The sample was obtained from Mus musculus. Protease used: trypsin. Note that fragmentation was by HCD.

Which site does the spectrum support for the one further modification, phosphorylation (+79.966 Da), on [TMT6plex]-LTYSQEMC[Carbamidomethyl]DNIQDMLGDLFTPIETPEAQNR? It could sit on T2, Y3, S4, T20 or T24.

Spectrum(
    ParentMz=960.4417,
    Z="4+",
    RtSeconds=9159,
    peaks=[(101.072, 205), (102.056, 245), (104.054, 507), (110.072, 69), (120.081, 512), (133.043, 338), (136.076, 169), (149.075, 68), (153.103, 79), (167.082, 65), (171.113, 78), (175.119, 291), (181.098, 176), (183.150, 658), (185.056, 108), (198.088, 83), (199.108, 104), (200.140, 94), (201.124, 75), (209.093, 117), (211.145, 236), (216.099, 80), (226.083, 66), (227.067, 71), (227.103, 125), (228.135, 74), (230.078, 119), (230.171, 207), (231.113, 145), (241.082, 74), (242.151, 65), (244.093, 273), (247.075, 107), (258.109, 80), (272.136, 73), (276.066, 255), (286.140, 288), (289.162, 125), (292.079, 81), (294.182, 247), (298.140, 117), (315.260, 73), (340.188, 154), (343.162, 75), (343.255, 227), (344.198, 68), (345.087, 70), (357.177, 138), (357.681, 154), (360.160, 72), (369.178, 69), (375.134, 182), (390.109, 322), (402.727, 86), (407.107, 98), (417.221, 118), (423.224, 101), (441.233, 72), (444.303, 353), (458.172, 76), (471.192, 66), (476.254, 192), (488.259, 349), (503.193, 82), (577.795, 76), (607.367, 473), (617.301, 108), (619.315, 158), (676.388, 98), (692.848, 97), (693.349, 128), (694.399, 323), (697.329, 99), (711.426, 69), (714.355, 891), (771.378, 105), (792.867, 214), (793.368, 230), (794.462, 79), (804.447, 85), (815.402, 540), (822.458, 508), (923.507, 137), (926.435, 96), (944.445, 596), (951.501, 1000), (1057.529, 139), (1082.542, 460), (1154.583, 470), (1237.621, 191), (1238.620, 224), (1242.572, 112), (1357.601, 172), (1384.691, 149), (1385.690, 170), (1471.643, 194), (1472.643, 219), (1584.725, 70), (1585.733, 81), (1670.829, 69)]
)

Judged by y7 at 815.402, y8 at 944.445 and y10 at 1154.583, the fit is to T20 and not to T24. Localization to T20 is in line with b5 at 822.458, b6 at 951.501 and b7 at 1082.542; localization to S4 is not. T20 accounts for b3 at 607.367, b5 at 822.458 and b6 at 951.501, which Y3 cannot do. [TMT6plex]-LTYSQEMC[Carbamidomethyl]DNIQDMLGDLFT[Phospho]PIETPEAQNR, with T20 as the site.

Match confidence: high, 99%
Fragment assignments:
175.12  y1
289.16  y2
417.22  y3
488.26  y4
617.30  y5
714.36  y6
357.68  y6++
815.40  y7
944.45  y8
1057.53  y9
1154.58  y10
577.80  y10++
343.26  b1
444.30  b2
607.37  b3
694.40  b4
822.46  b5
951.50  b6
1082.54  b7
1242.57  b8
1357.60  b9
1471.64  b10
1584.73  b11
272.14  y2-NH3
697.33  y6-NH3
926.44  y8-H2O
1237.62  y11-H3PO4
619.32  y11-H3PO4++
1384.69  y12-H3PO4
692.85  y12-H3PO4++
676.39  b4-H2O
804.45  b5-H2O
315.26  a1
794.46  a5
923.51  a6
171.11  internal LG
181.10  internal TP-H2O
183.15  internal PI-CO
198.09  internal SQ-H2O
199.11  internal TP
200.14  internal NI-CO
209.09  internal PE-H2O
211.15  internal PI
216.10  internal SQ
227.10  internal PE
228.14  internal NI
230.08  internal DN
242.15  internal IQ
244.09  internal QD
247.08  internal DM
258.11  internal QE
276.07  internal C[Carbamidomethyl]D
286.14  internal LGD
292.08  internal MC[Carbamidomethyl]
298.14  internal PEA
340.19  internal PIE
343.16  internal DNI
357.18  internal IQD
360.16  internal DML
375.13  internal QDM
390.11  internal C[Carbamidomethyl]DN
407.11  internal MC[Carbamidomethyl]D
441.23  internal PIET
503.19  internal C[Carbamidomethyl]DNI
101.07  immonium Q
102.06  immonium E
104.05  immonium M
120.08  immonium F
133.04  immonium C(cam)
136.08  immonium Y
230.17  whole tag
693.35  y12-H3PO4++ iso1
1238.62  y11-H3PO4 iso1
1385.69  y12-H3PO4 iso1
1472.64  b10 iso1
1585.73  b11 iso1